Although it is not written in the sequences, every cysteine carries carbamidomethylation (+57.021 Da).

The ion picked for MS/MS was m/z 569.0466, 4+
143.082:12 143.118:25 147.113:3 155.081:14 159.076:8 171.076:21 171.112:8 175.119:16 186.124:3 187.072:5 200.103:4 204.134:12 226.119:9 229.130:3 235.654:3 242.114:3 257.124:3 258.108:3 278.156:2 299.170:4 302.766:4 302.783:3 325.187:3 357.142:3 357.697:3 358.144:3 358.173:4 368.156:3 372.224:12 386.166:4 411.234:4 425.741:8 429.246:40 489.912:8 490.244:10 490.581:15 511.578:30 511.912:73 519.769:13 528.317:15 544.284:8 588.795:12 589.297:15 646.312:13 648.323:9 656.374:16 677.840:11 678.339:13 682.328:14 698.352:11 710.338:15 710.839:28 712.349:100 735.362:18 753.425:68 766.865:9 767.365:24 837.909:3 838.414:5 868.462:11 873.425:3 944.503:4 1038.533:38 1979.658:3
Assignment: GAAGEP[+15.9949]GKAGERGVP[+15.9949]GPPGAVGPAGK, probability 0.30
Neutral mass: 2272.157 Da
Fragment matches:
* 147.113 = y1
* 204.134 = y2
* 372.224 = y4
* 429.246 = y5
* 528.317 = y6
* 656.374 = y8
* 753.425 = y9
* 425.741 = y10²⁺
* 944.503 = y21²⁺
* 200.103 = b3
* 257.124 = b4
* 386.166 = b5
* 712.349 = b16²⁺
* 837.909 = b19²⁺
* 873.425 = b20²⁺
* 186.124 = y2-H2O
* 368.156 = b5-H2O
* 229.130 = a4
* 358.173 = a5
* 226.119 = internal PGA
* 258.108 = internal AGE
* 299.170 = internal P[+15.9949]GK
* 325.187 = internal PGAV
* 357.142 = internal GEP[+15.9949]G
* 838.414 = b19²⁺ iso1

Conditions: Origin (species): Homo sapiens. Sample details: material: dental calculus; extract: demineralized, SP3 protein extraction. Digestion was done with trypsin. Instrument used: Q Exactive.